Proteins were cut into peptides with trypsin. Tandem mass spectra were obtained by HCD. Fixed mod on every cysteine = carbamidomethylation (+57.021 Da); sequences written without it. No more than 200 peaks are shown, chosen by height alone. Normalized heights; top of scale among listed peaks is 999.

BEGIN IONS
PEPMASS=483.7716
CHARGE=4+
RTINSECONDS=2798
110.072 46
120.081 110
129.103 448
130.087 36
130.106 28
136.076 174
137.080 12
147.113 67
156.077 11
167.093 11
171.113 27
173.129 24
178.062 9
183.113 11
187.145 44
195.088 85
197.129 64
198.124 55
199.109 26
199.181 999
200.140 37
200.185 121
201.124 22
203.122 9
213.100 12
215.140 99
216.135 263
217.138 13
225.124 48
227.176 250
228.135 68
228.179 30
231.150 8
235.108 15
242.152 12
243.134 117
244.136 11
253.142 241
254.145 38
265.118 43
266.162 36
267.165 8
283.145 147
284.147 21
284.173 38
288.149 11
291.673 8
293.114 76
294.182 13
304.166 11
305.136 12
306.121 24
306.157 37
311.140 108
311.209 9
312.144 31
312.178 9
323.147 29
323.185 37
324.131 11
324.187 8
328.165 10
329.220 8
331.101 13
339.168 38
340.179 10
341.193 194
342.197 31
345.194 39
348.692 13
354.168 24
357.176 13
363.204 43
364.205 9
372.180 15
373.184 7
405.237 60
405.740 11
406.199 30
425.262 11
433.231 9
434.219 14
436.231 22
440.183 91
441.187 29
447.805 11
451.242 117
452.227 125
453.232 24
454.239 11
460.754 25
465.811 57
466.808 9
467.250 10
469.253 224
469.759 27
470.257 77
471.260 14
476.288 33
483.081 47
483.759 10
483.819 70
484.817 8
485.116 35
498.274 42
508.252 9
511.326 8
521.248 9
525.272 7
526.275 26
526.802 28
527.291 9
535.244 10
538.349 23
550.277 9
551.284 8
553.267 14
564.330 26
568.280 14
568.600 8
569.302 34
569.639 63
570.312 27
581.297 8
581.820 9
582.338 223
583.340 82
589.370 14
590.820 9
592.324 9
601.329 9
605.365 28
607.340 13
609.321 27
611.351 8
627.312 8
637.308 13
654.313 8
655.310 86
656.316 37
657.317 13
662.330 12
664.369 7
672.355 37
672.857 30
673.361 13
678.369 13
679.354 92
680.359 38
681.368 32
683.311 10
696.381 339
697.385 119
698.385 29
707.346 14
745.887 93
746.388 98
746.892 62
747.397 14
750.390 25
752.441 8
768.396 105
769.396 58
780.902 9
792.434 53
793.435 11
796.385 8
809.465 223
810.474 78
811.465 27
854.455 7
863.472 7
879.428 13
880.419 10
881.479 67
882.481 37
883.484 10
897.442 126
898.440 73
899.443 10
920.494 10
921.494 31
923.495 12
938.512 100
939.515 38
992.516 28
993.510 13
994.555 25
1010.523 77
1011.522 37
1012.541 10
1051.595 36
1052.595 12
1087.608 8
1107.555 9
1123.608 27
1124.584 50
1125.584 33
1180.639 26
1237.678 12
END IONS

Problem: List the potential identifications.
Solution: LLSKFYELELNIQGHK
Match confidence: 99%

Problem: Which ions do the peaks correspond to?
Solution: 110.072 is immonium H, 120.081 is immonium F, 129.103 is y1-H2O, 130.087 is y1-NH3, 130.106 is y1-H2O isotope, 136.076 is immonium Y, 137.080 is immonium Y isotope, 147.113 is y1, 167.093 is int GH-CO, 173.129 is int LS-CO, 183.113 is int LS-H2O, 195.088 is int GH, 198.124 is int SK-H2O, 199.181 is a2, 200.140 is int LN-CO, 200.185 is a2 isotope, 201.124 is int LS, 215.140 is int EL-CO, 216.135 is int SK, 217.138 is int SK isotope, 225.124 is int EL-H2O, 227.176 is b2, 228.135 is int LN, 228.179 is b2 isotope, 242.152 is int IQ, 243.134 is int EL, 244.136 is int EL isotope, 265.118 is int YE-CO, 266.162 is y2-H2O, 267.165 is y2-H2O isotope, 283.145 is int FY-CO, 284.147 is int FY-CO isotope, 284.173 is y2, 291.673 is y5++, 293.114 is int YE, 311.140 is int FY, 311.209 is int LSK-H2O, 312.144 is int FY isotope, 323.147 is int QGH, 323.185 is y3-H2O, 324.187 is y3-H2O isotope, 329.220 is int LSK, 339.168 is int ELN-H2O, 340.179 is y6-NH3++, 341.193 is y3, 342.197 is y3 isotope, 345.194 is int SKF-H2O, 348.692 is y6++, 354.168 is int ELE-H2O, 357.176 is int ELN, 363.204 is int SKF, 364.205 is int SKF isotope, 372.180 is int ELE, 373.184 is int ELE isotope, 405.237 is y7++, 405.740 is y7++ isotope, 406.199 is int YEL, 436.231 is int IQGH, 440.183 is int FYE, 441.187 is int FYE isotope, 451.242 is y4-H2O, 452.227 is y4-NH3, 453.232 is y4-NH3 isotope, 454.239 is y4-NH3 2nd isotope, 460.754 is y8-H2O++, 469.253 is y4, 470.257 is y4 isotope, 471.260 is y4 2nd isotope, 476.288 is int LSKF, 535.244 is int YELE, 553.267 is int FYEL, 568.280 is int KFYE, 569.302 is y14+++, 569.639 is y14+++ isotope, 581.820 is y10-H2O++, 582.338 is y5, 583.340 is y5 isotope, 589.370 is b5, 590.820 is y10++, 672.355 is y11++, 672.857 is y11++ isotope, 673.361 is y11++ 2nd isotope, 679.354 is y6-NH3, 680.359 is y6-NH3 isotope, 681.368 is y6-NH3 2nd isotope, 696.381 is y6, 697.385 is y6 isotope, 698.385 is y6 2nd isotope, 745.887 is y12++, 746.388 is y12++ isotope, 746.892 is y12++ 2nd isotope, 747.397 is y12++ 3rd isotope, 752.441 is b6, 792.434 is y7-NH3, 793.435 is y7-NH3 isotope, 809.465 is y7, 810.474 is y7 isotope, 863.472 is b7-H2O, 881.479 is b7, 882.481 is b7 isotope, 883.484 is b7 2nd isotope, 920.494 is y8-H2O, 921.494 is y8-NH3, 938.512 is y8, 939.515 is y8 isotope, 994.555 is b8, 1051.595 is y9, 1052.595 is y9 isotope, 1123.608 is b9, 1180.639 is y10

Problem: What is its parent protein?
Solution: Ubiquitin carboxyl-terminal hydrolase 48 (USP48, Q86UV5), residues 232 to 247.